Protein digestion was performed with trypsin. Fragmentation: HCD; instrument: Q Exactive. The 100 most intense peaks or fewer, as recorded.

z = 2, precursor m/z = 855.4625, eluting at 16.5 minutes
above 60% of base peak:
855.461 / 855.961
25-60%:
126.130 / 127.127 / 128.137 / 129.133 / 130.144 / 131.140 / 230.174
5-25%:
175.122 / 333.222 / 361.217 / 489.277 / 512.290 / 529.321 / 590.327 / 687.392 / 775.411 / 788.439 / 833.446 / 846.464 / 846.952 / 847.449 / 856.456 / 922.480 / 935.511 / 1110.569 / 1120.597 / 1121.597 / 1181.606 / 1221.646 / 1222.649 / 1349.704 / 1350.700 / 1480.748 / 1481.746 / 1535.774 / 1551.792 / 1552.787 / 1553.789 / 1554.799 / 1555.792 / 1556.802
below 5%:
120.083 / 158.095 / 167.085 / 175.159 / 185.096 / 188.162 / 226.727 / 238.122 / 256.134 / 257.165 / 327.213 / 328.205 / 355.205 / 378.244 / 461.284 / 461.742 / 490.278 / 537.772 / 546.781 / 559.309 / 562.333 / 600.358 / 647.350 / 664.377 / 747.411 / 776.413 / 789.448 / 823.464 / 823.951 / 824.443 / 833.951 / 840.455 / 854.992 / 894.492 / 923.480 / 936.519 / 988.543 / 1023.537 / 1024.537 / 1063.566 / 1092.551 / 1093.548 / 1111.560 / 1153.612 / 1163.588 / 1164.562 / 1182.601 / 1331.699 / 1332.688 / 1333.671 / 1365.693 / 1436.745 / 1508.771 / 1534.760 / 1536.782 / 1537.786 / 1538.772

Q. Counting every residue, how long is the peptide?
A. Residues: 14.

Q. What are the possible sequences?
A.
1. [TMT6plex]-MQTGQFTSAPSAVR, 99%

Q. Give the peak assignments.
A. [(855.46, "precursor(2+)"), (855.96, "precursor(2+) isotope"), (230.17, "tag ion"), (126.13, "reporter ion"), (127.13, "reporter ion"), (131.14, "reporter ion"), (129.13, "reporter ion"), (130.14, "reporter ion"), (128.14, "reporter ion"), (175.12, "y1"), (361.22, "b1"), (775.41, "b5"), (489.28, "b2"), (1221.65, "y12"), (1349.70, "y13"), (1120.60, "y11"), (856.46, "precursor(2+) 2nd isotope"), (333.22, "a1"), (512.29, "y5-17"), (846.95, "precursor-17(2+)"), (1181.61, "b9"), (529.32, "y5"), (922.48, "b6"), (1110.57, "b8"), (935.51, "y9"), (590.33, "b3"), (1350.70, "y13 isotope"), (846.46, "precursor-18(2+)"), (687.39, "y7"), (1121.60, "y11 isotope"), (788.44, "y8"), (1222.65, "y12 isotope"), (847.45, "precursor-17(2+) isotope"), (1023.54, "b7"), (256.13, "int(SAP)"), (120.08, "Imm-F"), (1182.60, "b9 isotope"), (647.35, "b4"), (238.12, "int(SAP-18)"), (461.28, "a2"), (600.36, "y6"), (1163.59, "b9-18"), (747.41, "a5"), (1332.69, "y13-17"), (1092.55, "b8-18"), (776.41, "b5 isotope"), (562.33, "a3"), (355.21, "int(PSAV)"), (1111.56, "b8 isotope"), (936.52, "y9 isotope"), (158.10, "y1-17"), (1063.57, "y10"), (894.49, "a6"), (923.48, "b6 isotope"), (185.10, "int(PS)"), (328.21, "y3-17"), (1153.61, "a9"), (1333.67, "y13-17 isotope"), (490.28, "b2 isotope"), (1093.55, "b8-18 isotope"), (257.17, "y2-17"), (789.45, "y8 isotope"), (1024.54, "b7 isotope"), (1331.70, "y13-18"), (1365.69, "b11"), (167.09, "int(PS-18)")]

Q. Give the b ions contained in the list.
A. b1, b2, b3, b4, b5, b6, b7, b8, b9 and b11.

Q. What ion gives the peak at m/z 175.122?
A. The ion observed at m/z 175.122 is y1. It represents the last residue (R), charge 1+.

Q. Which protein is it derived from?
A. S-adenosylmethionine carrier 1, chloroplastic/mitochondrial (SAMC1, Q94AG6), residues 163 to 176 (not unique: other genes encoding it, 2).

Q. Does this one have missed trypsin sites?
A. It has none.